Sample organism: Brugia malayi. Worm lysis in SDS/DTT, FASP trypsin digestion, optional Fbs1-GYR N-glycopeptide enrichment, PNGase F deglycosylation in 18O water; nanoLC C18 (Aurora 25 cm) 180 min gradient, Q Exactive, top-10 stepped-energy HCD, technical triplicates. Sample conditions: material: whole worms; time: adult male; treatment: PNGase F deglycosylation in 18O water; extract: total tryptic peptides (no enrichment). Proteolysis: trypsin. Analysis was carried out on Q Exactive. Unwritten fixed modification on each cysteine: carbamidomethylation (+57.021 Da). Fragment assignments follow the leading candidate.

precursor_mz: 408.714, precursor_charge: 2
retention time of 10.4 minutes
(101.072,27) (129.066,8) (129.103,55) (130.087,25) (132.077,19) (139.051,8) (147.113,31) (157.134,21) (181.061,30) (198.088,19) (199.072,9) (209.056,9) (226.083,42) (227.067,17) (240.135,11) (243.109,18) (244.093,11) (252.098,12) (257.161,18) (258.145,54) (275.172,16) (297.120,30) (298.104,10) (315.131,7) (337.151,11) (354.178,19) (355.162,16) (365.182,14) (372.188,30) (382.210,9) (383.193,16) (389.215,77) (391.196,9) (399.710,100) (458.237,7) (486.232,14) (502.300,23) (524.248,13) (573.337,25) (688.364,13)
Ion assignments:
399.710: precursor-18(2+)
389.215: y3
129.103: y1-18
258.145: y2-17
226.083: b2-18
147.113: y1
297.120: b3-18
372.188: y3-17
101.072: a1
573.337: y5
130.087: y1-17
502.300: y4
257.161: y2-18
243.109: internal-NQ
227.067: b2-17
275.172: y2
688.364: y6
524.248: b5-18
244.093: b2
298.104: b3-17
315.131: b3
Hits: {"QDAINQK": "confident, 99%"}
Modified residues: none
Share of listed intensity explained: 71%
Bonds covered: 6 of 6
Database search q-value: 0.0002
From protein: Major antigen (Bma-lfi-1.2, A0A4E9EQ38)
Protein's organism: Brugia malayi
Order not shown by the fragments: none